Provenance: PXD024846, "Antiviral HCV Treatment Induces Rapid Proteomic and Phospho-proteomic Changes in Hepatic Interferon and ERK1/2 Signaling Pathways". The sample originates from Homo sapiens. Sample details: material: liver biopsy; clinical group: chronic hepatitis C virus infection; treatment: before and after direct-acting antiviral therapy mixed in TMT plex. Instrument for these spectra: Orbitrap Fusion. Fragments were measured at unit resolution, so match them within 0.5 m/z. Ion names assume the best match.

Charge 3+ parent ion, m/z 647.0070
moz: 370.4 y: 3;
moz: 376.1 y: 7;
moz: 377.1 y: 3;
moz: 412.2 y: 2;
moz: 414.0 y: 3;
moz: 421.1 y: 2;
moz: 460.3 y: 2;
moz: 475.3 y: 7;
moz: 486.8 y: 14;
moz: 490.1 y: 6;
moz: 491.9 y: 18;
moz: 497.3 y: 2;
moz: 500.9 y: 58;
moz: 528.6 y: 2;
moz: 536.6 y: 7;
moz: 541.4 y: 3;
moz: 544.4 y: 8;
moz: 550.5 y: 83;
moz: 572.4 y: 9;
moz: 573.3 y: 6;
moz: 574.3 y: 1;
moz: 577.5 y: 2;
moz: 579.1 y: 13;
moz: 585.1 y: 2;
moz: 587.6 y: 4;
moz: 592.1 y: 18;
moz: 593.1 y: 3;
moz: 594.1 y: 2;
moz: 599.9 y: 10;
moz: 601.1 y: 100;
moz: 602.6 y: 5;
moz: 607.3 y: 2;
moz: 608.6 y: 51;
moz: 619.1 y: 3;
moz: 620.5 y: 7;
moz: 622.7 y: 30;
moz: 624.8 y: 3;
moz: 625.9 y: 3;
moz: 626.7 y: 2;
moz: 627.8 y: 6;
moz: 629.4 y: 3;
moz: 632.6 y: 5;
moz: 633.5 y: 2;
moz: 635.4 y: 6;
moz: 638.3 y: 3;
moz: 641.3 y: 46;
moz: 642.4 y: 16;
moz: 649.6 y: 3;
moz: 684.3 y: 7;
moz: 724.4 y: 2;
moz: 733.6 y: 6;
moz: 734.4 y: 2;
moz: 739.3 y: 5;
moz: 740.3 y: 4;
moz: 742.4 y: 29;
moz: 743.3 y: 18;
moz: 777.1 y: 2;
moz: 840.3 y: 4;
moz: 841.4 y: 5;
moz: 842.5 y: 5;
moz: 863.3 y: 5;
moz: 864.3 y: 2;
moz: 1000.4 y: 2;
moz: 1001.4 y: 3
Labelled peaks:
ion	m/z
y1 +K(+229.16)	376.1
y2 +V	475.3
y4 +PS(+79.97)	739.3
y5 +T	840.3
b6	863.3
b7 +H	1000.4
b7²⁺	500.9
b8²⁺ +V	550.5
b9²⁺ +T	601.1
y3-H3PO4	544.4
y5-H3PO4	742.4
y6-H3PO4	841.4
b7-H2O²⁺	491.9
b12-H3PO4²⁺	733.6
y5-H3PO4+i	743.3
b6+i	864.3
Best hit: (+229.16)-YNAPTSHVTPS(+79.97)VK(+229.16) 0.99
PTMs: a TMT 6/10/11-plex tag on the N-terminus, phosphorylation on S11 and a TMT 6/10/11-plex tag on K13
Molecular formula: C78[13C]8H138N19[15N]2O27P
Error: -1.3 ppm
Explained intensity: 51%
Source protein: C-Jun-amino-terminal kinase-interacting protein 4 (SPAG9, O60271)
Residues: 578-590
Species: Homo sapiens